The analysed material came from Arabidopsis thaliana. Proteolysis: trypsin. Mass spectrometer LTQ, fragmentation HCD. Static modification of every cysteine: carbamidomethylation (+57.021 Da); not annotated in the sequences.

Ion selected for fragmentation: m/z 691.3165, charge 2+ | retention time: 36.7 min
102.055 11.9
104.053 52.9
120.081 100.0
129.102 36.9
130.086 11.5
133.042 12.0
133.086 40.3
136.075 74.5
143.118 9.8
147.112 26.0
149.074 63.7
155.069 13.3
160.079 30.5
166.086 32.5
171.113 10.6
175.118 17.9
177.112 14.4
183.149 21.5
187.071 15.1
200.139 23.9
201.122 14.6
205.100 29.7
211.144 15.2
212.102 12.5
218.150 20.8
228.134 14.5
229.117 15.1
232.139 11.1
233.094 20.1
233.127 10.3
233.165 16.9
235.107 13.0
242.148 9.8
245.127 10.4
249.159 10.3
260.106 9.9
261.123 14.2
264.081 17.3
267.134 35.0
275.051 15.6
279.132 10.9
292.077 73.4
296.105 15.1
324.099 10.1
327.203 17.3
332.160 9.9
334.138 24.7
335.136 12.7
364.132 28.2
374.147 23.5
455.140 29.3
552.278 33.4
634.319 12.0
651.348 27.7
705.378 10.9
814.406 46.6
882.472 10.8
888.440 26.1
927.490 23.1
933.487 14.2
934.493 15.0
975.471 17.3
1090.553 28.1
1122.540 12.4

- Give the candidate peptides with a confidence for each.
  MCYLYVGNYAK (almost certain, 99%)

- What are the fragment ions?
  136.075  imm(Y)
292.077  b2+
104.053  imm(M)
814.406  y7+
129.102  y1-H2O+
552.278  y5+
455.140  b3+
1090.553  y9+
651.348  y6+
147.112  y1+
200.139  y2-H2O+
927.490  y8+
218.150  y2+
264.081  a2+
201.122  y2-NH3+
335.136  internal GNY
634.319  y6-NH3+
133.042  imm(C(cam))
130.086  y1-NH3+

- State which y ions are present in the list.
  y1, y2, y5, y6, y7, y8 and y9.

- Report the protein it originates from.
  Beta-adaptin-like protein A (BETAA-AD, Q9LDK9), residues 82 to 92 (not unique: other genes encoding it, 4).